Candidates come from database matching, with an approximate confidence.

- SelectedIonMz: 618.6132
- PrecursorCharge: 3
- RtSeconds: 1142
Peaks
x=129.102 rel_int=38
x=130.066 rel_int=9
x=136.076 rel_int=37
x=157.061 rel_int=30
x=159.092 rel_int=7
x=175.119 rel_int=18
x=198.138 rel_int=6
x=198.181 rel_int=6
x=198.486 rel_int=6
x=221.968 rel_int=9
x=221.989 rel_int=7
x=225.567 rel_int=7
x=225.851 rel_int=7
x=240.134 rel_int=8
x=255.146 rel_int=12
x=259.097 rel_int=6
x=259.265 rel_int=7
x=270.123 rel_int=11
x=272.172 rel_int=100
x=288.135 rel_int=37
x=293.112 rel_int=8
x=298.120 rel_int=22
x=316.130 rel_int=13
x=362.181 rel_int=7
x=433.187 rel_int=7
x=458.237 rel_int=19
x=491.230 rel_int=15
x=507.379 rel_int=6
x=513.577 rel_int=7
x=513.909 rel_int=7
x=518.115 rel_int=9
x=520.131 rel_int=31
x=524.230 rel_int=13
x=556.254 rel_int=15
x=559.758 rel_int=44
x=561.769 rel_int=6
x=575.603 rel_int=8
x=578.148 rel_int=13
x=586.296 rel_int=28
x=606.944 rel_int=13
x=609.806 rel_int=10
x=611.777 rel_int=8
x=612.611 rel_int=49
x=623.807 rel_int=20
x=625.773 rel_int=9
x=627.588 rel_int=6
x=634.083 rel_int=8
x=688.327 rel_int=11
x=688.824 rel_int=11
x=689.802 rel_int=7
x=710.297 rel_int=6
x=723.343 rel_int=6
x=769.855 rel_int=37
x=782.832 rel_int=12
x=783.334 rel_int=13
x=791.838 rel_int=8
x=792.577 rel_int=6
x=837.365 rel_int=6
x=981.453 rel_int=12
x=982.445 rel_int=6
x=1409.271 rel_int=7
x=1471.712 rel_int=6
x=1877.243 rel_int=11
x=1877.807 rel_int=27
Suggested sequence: EWYEKHGNSHQGEPR
Match confidence: very high
Formula: C80H112N26O26
Theoretical neutral mass: 1852.8241 Da
Mass error: -3.4 ppm
Share of listed intensity explained: 60%
Cleavages seen: 11 of 14
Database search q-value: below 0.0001
Protein match: Keratin, type I cytoskeletal 10 (KRT10, P13645)
Position in protein: 180-194
Organism: Homo sapiens
Observed mass: 1852.818 Da
Annotated peaks: 136.076 (imm(Y)) | 159.092 (imm(W)) | 175.119 (y1) | 255.146 (y2-NH3) | 272.172 (y2) | 288.135 (a2) | 293.112 (internal-YE) | 298.120 (b2-H2O) | 316.130 (b2) | 362.181 (y6 2+) | 458.237 (y4) | 491.230 (y9 2+) | 513.577 (y13 3+) | 513.909 (y13 3+ isotope) | 559.758 (y10 2+) | 575.603 (y14 3+) | 586.296 (y5) | 612.611 (p-H2O 3+) | 623.807 (y11 2+) | 625.773 (b10-H2O 2+) | 688.327 (y12 2+) | 688.824 (y12 2+ isotope) | 689.802 (b11-H2O 2+) | 769.855 (y13 2+) | 782.832 (b13-H2O 2+) | 783.334 (b13-H2O 2+ isotope) | 791.838 (b13 2+) | 981.453 (y9)

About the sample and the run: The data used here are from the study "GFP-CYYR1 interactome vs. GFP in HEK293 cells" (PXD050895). The biological source of the sample is Homo sapiens. Sample details: strain: HEK293; material: cell lysate; extract: GFP-Trap affinity pull-down. The protein sample was treated with trypsin for digestion. Recorded with HCD fragmentation (instrument: Q Exactive HF-X).